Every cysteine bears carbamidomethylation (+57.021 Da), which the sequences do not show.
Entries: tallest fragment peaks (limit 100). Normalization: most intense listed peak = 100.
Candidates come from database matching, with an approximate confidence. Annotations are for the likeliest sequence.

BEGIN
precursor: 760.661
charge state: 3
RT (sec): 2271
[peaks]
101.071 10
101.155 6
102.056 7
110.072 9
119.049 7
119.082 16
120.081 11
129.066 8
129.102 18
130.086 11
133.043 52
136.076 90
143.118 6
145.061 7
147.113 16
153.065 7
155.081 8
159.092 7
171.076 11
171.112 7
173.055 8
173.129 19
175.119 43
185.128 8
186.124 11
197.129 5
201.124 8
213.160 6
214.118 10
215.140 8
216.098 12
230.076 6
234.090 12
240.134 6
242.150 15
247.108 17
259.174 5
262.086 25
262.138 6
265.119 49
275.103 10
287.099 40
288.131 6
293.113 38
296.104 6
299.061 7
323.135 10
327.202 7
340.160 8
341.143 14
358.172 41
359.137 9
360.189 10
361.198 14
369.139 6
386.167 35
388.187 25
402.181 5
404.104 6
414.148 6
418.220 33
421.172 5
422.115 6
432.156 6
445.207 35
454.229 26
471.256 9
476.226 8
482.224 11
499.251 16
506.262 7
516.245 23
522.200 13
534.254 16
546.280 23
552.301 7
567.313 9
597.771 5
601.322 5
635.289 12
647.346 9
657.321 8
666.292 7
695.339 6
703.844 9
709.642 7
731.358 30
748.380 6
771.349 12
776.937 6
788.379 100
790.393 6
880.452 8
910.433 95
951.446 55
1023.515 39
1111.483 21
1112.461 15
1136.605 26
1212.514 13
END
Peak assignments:
175.12	y1 +R
361.20	y2 +W
418.22	y3 +G
546.28	y4 +Q
731.36	y6 +GQ
788.38	y7 +G
951.45	y8 +Y
476.23	y8²⁺
1111.48	y9 +C
1212.51	y10 +T
293.11	b2 +EY
534.25	b5 +LGA
647.35	b6 +I
657.32	y5-NH3
771.35	y7-NH3
275.10	b2-H2O
388.19	b3-H2O
445.21	b4-H2O
516.25	b5-H2O
102.06	a1
265.12	a2
506.26	a5
129.07	GA internal
143.12	LG-CO internal
171.11	LG internal
185.13	AI internal
234.09	CT-CO internal
242.15	LGA internal
262.09	CT internal
402.18	GAIC internal
404.10	CTC-H2O internal
422.12	CTC internal
101.07	Q immonium
133.04	C(cam) immonium
136.08	Y immonium
159.09	W immonium
Best match: EYLGAICTCTCYGGQQGWR - high, 99%
Molecular formula: C96H142N28O31S3
Monoisotopic mass: 2278.9558 Da
Explained intensity: 51%
Precursor neutral mass: 2278.961 Da
Probably co-isolated: GDNVILPCTYIEK (2+, m/z 761.38): y1 147.11, b2 173.06, b3 287.10, b4 386.17, b5 499.25, y4 552.30, y7 910.43, y8 1023.52, y9 1136.61

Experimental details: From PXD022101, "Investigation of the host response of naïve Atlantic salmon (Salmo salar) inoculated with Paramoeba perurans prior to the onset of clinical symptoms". Material from Salmo salar was analysed. Experimental condition: material: blood serum. Peptides were generated by digestion with trypsin. The measurements used Q Exactive as the mass spectrometer and HCD for fragmentation.